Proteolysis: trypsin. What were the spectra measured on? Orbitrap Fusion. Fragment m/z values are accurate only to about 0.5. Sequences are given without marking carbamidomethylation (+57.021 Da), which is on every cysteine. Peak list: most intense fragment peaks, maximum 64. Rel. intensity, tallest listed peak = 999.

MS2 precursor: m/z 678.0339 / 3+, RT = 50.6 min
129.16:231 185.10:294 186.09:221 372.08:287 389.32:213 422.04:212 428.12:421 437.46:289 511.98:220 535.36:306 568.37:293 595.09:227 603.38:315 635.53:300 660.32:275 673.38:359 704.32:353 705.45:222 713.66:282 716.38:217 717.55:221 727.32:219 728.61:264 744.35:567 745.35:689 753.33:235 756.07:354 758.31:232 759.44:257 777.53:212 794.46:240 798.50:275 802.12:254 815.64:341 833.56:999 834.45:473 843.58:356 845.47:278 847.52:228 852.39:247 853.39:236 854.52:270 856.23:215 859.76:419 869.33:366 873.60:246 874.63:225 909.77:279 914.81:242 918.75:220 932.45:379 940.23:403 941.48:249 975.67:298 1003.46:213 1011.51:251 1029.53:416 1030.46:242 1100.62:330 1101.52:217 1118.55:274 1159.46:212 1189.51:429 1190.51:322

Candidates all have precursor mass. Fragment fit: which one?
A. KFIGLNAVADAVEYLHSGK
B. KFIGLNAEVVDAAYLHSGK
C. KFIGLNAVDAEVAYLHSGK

The answer is A. Matched ions (b and y): 16 for A, 9 for B and 14 for C.

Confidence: confident
Peaks accounted for: 129.16 (y1-18), 389.32 (b3), 428.12 (y4), 635.53 (y18^3+), 673.38 (b6), 704.32 (y6), 716.38 (a7), 727.32 (b7-17), 744.35 (b7), 833.56 (y7), 834.45 (y7 isotope), 843.58 (b8), 914.81 (b17^2+), 932.45 (y8), 1003.46 (y9), 1011.51 (b10-18), 1029.53 (b10), 1030.46 (b10 isotope), 1100.62 (b11), 1101.52 (b11 isotope), 1118.55 (y10), 1189.51 (y11), 1190.51 (y11 isotope)